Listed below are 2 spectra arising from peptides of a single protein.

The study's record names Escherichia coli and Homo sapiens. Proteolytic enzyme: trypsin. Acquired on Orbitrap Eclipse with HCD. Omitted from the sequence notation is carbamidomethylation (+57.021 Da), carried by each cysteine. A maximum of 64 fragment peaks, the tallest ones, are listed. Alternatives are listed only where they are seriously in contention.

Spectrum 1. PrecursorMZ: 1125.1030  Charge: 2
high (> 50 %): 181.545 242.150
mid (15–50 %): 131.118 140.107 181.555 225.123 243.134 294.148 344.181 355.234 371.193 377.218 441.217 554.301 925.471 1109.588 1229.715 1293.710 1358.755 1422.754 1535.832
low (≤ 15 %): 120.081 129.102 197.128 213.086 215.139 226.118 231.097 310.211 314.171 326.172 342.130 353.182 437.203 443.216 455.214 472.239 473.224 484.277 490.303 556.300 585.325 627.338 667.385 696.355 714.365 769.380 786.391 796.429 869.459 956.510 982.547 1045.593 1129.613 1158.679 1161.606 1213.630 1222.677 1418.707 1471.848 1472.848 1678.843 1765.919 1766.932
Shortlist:
  LQLETEIEALK(prop)EELLFM(ox)K [90%]
Fragment matches: 294.15 [y2 +M(ox)K], 441.22 [y3 +F], 554.30 [y4 +L], 667.39 [y5 +L], 796.43 [y6 +E], 925.47 [y7 +E], 1109.59 [y8 +K(prop)], 1222.68 [y9 +L], 1293.71 [y10 +A], 1422.75 [y11 +E], 1535.83 [y12 +I], 1765.92 [y14 +TE], 242.15 [b2 +LQ], 355.23 [b3 +L], 484.28 [b4 +E], 585.33 [b5 +T], 714.37 [b6 +E], 129.10 [y1-H2O], 377.22 [y3-CH4SO], 490.30 [y4-CH4SO], 1045.59 [y8-CH4SO], 1158.68 [y9-CH4SO], 1229.72 [y10-CH4SO], 1358.76 [y11-CH4SO], 1471.85 [y12-CH4SO], 225.12 [b2-NH3], 696.36 [b6-H2O], 213.09 [int. ET-H2O], 215.14 [int. LE-CO], 231.10 [int. ET], 243.13 [int. LE], 314.17 [int. K(prop)E], 326.17 [int. LET-H2O], 344.18 [int. LET], 353.18 [int. QLE-H2O], 371.19 [int. QLE], 443.22 [int. K(prop)EE], 472.24 [int. QLET], 473.22 [int. LETE], 556.30 [int. LK(prop)EE], 120.08 [Imm-F], 1472.85 [y12-CH4SO isotope], 1766.93 [y14 isotope]

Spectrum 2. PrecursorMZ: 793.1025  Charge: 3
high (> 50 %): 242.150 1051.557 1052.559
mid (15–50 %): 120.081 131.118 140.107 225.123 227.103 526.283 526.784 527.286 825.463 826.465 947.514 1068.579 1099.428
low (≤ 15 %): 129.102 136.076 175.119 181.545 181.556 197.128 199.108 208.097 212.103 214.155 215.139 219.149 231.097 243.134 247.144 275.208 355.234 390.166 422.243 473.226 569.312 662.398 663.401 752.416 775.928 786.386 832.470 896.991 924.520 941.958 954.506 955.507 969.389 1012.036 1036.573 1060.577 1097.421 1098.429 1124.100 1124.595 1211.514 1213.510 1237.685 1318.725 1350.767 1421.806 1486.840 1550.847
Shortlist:
  LQLETEIEALK(prop)EELLFM(ox)KK [90%]
Fragment matches: 275.21 [y2 +KK], 422.24 [y3 +M(ox)], 569.31 [y4 +F], 924.52 [y7 +ELL], 527.29 [y8^2+ +E], 1237.69 [y9 +K(prop)], 1350.77 [y10 +L], 1421.81 [y11 +A], 1550.85 [y12 +E], 775.93 [y12^2+], 832.47 [y13^2+ +I], 896.99 [y14^2+ +E], 947.51 [y15^2+ +T], 1012.04 [y16^2+ +E], 1068.58 [y17^2+ +L], 242.15 [b2 +LQ], 355.23 [b3 +L], 129.10 [y1-H2O], 1036.57 [y17-CH4SO^2+], 1124.10 [y18-NH3^2+], 225.12 [b2-NH3], 214.16 [a2], 473.23 [int. LETE], 120.08 [Imm-F], 1124.60 [y18-NH3^2+ isotope]

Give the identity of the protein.
Keratin, type I cytoskeletal 18 (KRT18, P05783, Homo sapiens).

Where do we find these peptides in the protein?
LQLETEIEALKEELLFMK (197-214), LQLETEIEALKEELLFMKK (197-215).

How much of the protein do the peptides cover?
19 of its 430 residues (4%).